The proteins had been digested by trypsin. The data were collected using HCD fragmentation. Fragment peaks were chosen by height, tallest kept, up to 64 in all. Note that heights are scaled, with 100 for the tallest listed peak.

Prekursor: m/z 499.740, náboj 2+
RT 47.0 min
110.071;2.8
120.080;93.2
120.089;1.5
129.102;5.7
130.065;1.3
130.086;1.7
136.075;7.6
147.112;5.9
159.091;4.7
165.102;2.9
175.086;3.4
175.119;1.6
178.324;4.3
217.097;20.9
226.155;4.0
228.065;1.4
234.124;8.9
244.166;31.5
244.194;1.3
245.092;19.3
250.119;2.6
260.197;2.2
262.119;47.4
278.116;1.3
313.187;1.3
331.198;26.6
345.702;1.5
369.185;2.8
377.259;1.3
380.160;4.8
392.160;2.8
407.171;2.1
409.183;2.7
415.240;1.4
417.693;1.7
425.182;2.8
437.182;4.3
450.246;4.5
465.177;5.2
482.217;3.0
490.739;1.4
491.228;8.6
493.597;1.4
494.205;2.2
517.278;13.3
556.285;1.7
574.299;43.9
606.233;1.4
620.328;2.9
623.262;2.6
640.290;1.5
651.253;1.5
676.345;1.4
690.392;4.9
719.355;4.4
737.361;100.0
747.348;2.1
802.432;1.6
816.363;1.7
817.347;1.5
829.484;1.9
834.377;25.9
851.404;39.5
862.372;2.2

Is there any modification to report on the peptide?
No, none.

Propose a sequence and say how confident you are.
1. FNYGWSPK (0.99)

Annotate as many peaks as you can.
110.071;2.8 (?)
120.080;93.2 (F immonium)
120.089;1.5 (?)
129.102;5.7 (y(1)-H2O)
130.065;1.3 (?)
130.086;1.7 (y(1)-NH3)
136.075;7.6 (Y immonium)
147.112;5.9 (y(1))
159.091;4.7 (W immonium)
165.102;2.9 (?)
175.086;3.4 (?)
175.119;1.6 (?)
178.324;4.3 (?)
217.097;20.9 (?)
226.155;4.0 (y(2)-H2O)
228.065;1.4 (?)
234.124;8.9 (a(2))
244.166;31.5 (y(2))
244.194;1.3 (?)
245.092;19.3 (b(2)-NH3)
250.119;2.6 (int NY-CO)
260.197;2.2 (?)
262.119;47.4 (b(2))
278.116;1.3 (int NY)
313.187;1.3 (y(3)-H2O)
331.198;26.6 (y(3))
345.702;1.5 (?)
369.185;2.8 (y(6)++)
377.259;1.3 (?)
380.160;4.8 (?)
392.160;2.8 (?)
407.171;2.1 (b(3)-H2O)
409.183;2.7 (?)
415.240;1.4 (?)
417.693;1.7 (y(7)-NH3++)
425.182;2.8 (b(3))
437.182;4.3 (?)
450.246;4.5 (?)
465.177;5.2 (b(4)-NH3)
482.217;3.0 (?)
490.739;1.4 (prec-H2O++)
491.228;8.6 (prec-NH3++)
493.597;1.4 (?)
494.205;2.2 (int YGWS)
517.278;13.3 (y(4))
556.285;1.7 (y(5)-H2O)
574.299;43.9 (y(5))
606.233;1.4 (?)
620.328;2.9 (?)
623.262;2.6 (?)
640.290;1.5 (?)
651.253;1.5 (b(5)-NH3)
676.345;1.4 (?)
690.392;4.9 (?)
719.355;4.4 (y(6)-H2O)
737.361;100.0 (y(6))
747.348;2.1 (?)
802.432;1.6 (?)
816.363;1.7 (?)
817.347;1.5 (?)
829.484;1.9 (?)
834.377;25.9 (y(7)-NH3)
851.404;39.5 (y(7))
862.372;2.2 (?)

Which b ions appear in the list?
b2 and b3.

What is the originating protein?
Mitochondrial import receptor subunit TOM40 (Rt10032_c09g3966, A0A511KHU0, Rhodotorula toruloides), residues 140 to 147 (not unique: other genes encoding it, 2).

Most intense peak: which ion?
m/z 737.361, ion y(6), the last 6 residues (YGWSPK), charge 1+.

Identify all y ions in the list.
y1, y2, y3, y4, y5, y6 and y7.